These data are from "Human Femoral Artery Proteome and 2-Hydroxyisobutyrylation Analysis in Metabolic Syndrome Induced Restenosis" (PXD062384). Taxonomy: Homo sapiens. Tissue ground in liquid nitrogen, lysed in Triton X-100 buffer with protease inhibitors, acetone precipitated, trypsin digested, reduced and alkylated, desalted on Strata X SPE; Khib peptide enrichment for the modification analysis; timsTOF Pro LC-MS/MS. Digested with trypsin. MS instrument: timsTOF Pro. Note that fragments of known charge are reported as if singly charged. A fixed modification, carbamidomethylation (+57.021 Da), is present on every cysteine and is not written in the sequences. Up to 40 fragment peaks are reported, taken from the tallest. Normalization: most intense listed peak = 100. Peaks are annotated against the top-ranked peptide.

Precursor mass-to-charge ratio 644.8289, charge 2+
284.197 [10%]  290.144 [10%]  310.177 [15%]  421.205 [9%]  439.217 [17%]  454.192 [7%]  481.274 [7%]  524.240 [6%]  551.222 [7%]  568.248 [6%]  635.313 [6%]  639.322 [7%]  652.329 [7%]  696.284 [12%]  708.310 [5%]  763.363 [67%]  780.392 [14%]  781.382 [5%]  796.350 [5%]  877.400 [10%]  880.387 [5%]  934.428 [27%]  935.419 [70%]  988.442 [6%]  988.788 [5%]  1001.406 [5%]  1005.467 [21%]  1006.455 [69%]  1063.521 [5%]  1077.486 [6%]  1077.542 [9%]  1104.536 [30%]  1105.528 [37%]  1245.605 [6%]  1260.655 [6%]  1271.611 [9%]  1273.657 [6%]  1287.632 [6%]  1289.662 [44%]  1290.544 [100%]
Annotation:
m/z 310.177: y2 +YK
m/z 439.217: y3 +E
m/z 652.329: y5 +NV
m/z 780.392: y6 +Q
m/z 877.400: y7 +D[-18.0106]
m/z 934.428: y8 +G
m/z 1005.467: y9 +A
m/z 1104.536: y10 +V
m/z 284.197: b3 +AIV
m/z 421.205: y3-H2O
m/z 763.363: y6-NH3
m/z 988.442: y9-NH3
Ranking:
#1 AIVAGD[-18.0106]QNVEYK | 90%
Mods: dehydration on D6 | Chemical formula: C57H89N15O19 | Residues the ladder does not order: A1-I2, N8-V9, Y11-K12